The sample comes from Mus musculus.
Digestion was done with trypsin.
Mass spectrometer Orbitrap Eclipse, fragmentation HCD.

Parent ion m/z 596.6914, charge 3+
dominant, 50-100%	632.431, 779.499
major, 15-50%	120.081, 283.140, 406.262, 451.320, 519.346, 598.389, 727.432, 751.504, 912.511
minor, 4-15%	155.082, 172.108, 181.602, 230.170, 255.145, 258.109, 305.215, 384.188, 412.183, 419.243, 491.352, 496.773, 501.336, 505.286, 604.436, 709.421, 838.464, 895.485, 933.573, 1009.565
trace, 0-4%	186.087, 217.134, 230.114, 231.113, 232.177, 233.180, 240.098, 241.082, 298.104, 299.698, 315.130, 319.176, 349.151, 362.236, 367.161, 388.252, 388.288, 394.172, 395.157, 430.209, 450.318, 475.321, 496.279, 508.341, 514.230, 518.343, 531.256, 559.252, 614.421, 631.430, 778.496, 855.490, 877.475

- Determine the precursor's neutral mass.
  1787.052 Da, obtained as 3 × (m/z − 1.00728).

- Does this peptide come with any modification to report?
  Yes, this peptide has a TMTpro tag on the N-terminus and a TMTpro tag on K10.

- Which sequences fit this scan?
  1. [TMTpro]-TLLFPGQEFK[TMTpro] (prob. 99%)

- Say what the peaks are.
  120.081 → immonium F
155.082 → internal-PG
186.087 → internal-GQ
230.114 → internal-QE-CO
240.098 → internal-QE-H2O
258.109 → internal-QE
283.140 → internal-PGQ
299.698 → y2++
305.215 → intact tag
315.130 → internal-GQE
406.262 → b1+
412.183 → internal-PGQE
419.243 → y4-H2O++
430.209 → internal-FPGQ
451.320 → y1+
491.352 → a2+
496.279 → y6-H2O++
496.773 → y6-NH3++
501.336 → b2-H2O+
505.286 → y6++
519.346 → b2+
559.252 → internal-PGQEF
598.389 → y2+
604.436 → a3+
614.421 → b3-H2O+
632.431 → b3+
709.421 → y3-H2O+
727.432 → y3+
751.504 → a4+
779.499 → b4+
838.464 → y4-NH3+
855.490 → y4+
895.485 → y5-NH3+
912.511 → y5+
933.573 → b6+
1009.565 → y6+